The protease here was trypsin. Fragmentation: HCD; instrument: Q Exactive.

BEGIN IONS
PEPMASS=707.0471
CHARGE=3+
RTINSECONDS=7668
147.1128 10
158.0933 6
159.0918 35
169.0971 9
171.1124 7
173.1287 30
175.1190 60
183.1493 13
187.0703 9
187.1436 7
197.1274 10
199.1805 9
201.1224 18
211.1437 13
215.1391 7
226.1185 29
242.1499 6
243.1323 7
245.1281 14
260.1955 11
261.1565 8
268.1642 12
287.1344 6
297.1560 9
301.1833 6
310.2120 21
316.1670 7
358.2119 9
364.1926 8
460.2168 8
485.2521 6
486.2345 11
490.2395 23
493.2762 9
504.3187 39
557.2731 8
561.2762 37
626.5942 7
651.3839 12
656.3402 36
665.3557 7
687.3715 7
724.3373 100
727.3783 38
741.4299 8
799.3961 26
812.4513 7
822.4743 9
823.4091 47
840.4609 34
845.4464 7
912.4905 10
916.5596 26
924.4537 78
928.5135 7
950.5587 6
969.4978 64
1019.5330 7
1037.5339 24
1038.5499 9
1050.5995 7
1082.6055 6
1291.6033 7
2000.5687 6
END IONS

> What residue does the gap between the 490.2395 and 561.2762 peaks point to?
Gap 71.0367: alanine (A), residue mass 71.0371.

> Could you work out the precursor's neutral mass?
2118.119 Da = 3 × (m/z − 1.00728).

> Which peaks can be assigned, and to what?
175.1190 = y1 +R; 490.2395 = y3 +WE; 561.2762 = y4 +A; 724.3373 = y5 +Y; 823.4091 = y6 +V; 924.4537 = y7 +T; 1037.5339 = y8 +L; 171.1124 = b1 +(+57.02)-L; 268.1642 = b2 +P; 493.2762 = b4 +PQ; 656.3402 = b5 +Y; 727.3783 = b6 +A; 840.4609 = b7 +L; 969.4978 = b8 +E; 158.0933 = y1-NH3; 287.1344 = y2-NH3; 1019.5330 = y8-H2O; 173.1287 = internal TV-CO; 187.1436 = internal LT-CO; 197.1274 = internal LT-H2O; 201.1224 = internal TV; 215.1391 = internal LT; 226.1185 = internal PQ; 243.1323 = internal LE; 460.2168 = internal PQYA; 486.2345 = internal PPQY; 557.2731 = internal PPQYA; 159.0918 = Imm-W

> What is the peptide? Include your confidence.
{"(+57.02)-LPPQYALELLTVYAWER": "85%"}